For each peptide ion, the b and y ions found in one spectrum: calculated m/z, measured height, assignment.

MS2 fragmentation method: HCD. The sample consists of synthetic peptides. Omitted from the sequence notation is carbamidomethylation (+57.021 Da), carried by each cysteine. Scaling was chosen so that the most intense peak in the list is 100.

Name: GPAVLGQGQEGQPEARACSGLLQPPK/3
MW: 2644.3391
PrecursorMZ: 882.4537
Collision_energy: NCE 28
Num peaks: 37
147.113 2 y1
155.081 9 b2
171.113 1 y3(2+)
226.119 38 b3
244.166 12 y2
325.187 27 b4
341.218 100 y3
420.253 1 y8(2+)
438.271 18 b5
469.277 4 y4
495.293 4 b6
582.361 2 y5
623.351 5 b7
649.356 5 y12(2+)
680.373 1 b8
762.404 20 y14(2+)
826.433 4 y15(2+)
854.944 13 y16(2+)
919.465 11 y17(2+)
937.474 1 b10
983.494 10 y18(2+)
994.495 1 b11
1012.005 41 y19(2+)
1032.500 2 b21(2+)
1070.566 1 y10
1076.034 14 y20(2+)
1089.042 1 b22(2+)
1104.545 87 y21(2+)
1122.554 3 b12
1153.071 8 b23(2+)
1161.087 57 y22(2+)
1210.621 7 y23(2+)
1226.667 1 y11
1246.140 5 y24(2+)
1297.704 1 y12
1523.800 3 y14
1708.880 1 y16

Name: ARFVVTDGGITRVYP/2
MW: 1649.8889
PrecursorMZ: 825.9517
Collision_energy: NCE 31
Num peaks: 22
116.071 14 y1
228.146 15 b2
279.134 14 y2
375.214 4 b3
559.304 6 b11(2+)
573.351 7 b5
637.354 34 b12(2+)
674.398 5 b6
686.888 11 b13(2+)
768.420 21 b14(2+)
789.425 91 b7
790.433 38 y14(2+)
805.457 3 y7
846.447 3 b8
862.478 100 y8
903.468 8 b9
977.505 7 y9
1016.552 8 b10
1078.553 19 y10
1177.621 12 y11
1276.690 4 y12
1423.758 14 y13

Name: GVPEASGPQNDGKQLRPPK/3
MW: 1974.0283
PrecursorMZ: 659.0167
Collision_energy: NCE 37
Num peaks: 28
147.113 14 y1
157.097 12 b2
244.166 22 y2
341.218 100 y3
433.782 2 y7(2+)
462.293 13 y8(2+)
497.319 37 y4
519.806 3 y9(2+)
576.828 12 y10(2+)
610.404 40 y5
640.857 5 y11(2+)
689.383 50 y12(2+)
717.894 61 y13(2+)
738.462 65 y6
739.865 5 b15(2+)
761.410 55 y14(2+)
796.929 89 y15(2+)
861.450 51 y16(2+)
866.557 11 y7
909.977 15 y17(2+)
923.578 66 y8
1038.605 30 y9
1152.648 34 y10
1280.707 8 y11
1377.760 8 y12
1434.781 5 y13
1478.723 3 b15
1521.813 3 y14

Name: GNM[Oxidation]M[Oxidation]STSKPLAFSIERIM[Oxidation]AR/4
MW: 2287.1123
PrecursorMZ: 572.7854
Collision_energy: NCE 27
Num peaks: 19
172.072 16 b2
175.119 5 y1
319.107 10 b3
380.206 6 y9(3+)
452.755 3 y7(2+)
473.931 46 y12(3+)
496.271 17 y8(2+)
545.640 4 y14(3+)
569.805 32 y9(2+)
579.322 14 y15(3+)
605.324 47 y10(2+)
608.333 38 y16(3+)
657.345 52 y17(3+)
661.866 22 y11(2+)
662.377 17 y5
706.357 45 y18(3+)
710.392 100 y12(2+)
744.371 4 y19(3+)
911.996 3 y16(2+)

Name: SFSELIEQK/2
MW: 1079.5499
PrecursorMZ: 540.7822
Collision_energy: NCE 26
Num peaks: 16
147.113 7 y1
235.108 47 b2
275.171 9 y2
315.695 1 y5(2+)
322.140 8 b3
404.214 14 y3
423.732 4 y7(2+)
451.182 4 b4
497.266 6 y8(2+)
517.298 20 y4
564.266 6 b5
630.382 22 y5
677.350 2 b6
759.425 13 y6
846.457 100 y7
993.525 1 y8

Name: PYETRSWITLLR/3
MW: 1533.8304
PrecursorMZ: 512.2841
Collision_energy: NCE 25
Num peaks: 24
175.119 3 y1
251.671 1 y4(2+)
261.123 10 b2
288.203 2 y2
308.213 1 y5(2+)
324.161 1 b5(2+)
367.677 1 b6(2+)
390.166 3 b3
401.287 2 y3
460.717 7 b7(2+)
502.335 14 y4
517.259 4 b8(2+)
522.819 2 y8(2+)
567.783 3 b9(2+)
573.343 17 y9(2+)
615.419 5 y5
624.325 1 b10(2+)
637.864 83 y10(2+)
719.396 100 y11(2+)
734.347 1 b6
801.498 1 y6
888.530 1 y7
920.426 3 b7
1033.510 1 b8

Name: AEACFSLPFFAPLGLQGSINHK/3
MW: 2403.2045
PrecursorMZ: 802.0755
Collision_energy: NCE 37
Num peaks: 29
147.113 4 y1
201.087 100 b2
272.124 29 b3
284.172 20 y2
398.215 26 y3
432.155 7 b4
511.299 9 y4
533.804 4 y10(2+)
582.330 29 y11(2+)
598.331 8 y5
617.849 8 y12(2+)
655.352 43 y6
666.255 3 b6
691.383 2 y13(2+)
764.917 1 y14(2+)
779.339 8 b7
783.411 18 y7
813.444 9 y15(2+)
869.986 1 y16(2+)
876.392 1 b8
896.495 8 y8
953.516 42 y9
1023.460 4 b9
1066.600 14 y10
1163.653 96 y11
1234.690 24 y12
1381.759 11 y13
1528.827 4 y14
1625.880 9 y15

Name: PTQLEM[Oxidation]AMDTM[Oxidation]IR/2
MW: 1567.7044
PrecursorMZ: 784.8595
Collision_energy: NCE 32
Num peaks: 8
175.119 27 y1
199.108 21 b2
327.166 100 b3
536.286 53 y4
569.293 53 b5
651.313 15 y5
1000.426 63 y8
1129.469 70 y9

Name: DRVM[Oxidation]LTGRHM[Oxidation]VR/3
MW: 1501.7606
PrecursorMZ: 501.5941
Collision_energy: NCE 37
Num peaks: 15
175.119 100 y1
259.623 5 b4(2+)
272.135 28 b2
274.187 13 y2
279.644 7 y4(2+)
371.204 9 b3
386.206 28 y6(2+)
436.730 11 y7(2+)
473.250 21 b8(2+)
493.272 17 y8(2+)
518.239 14 b4
541.780 9 b9(2+)
558.282 21 y4
566.789 9 y9(2+)
616.324 6 y10(2+)

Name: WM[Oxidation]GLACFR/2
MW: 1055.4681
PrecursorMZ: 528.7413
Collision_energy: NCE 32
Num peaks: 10
175.119 8 y1
322.187 8 y2
334.122 10 b2
391.143 3 b3
435.702 1 y7(2+)
482.218 12 y3
553.255 30 y4
666.339 14 y5
723.361 100 y6
870.396 32 y7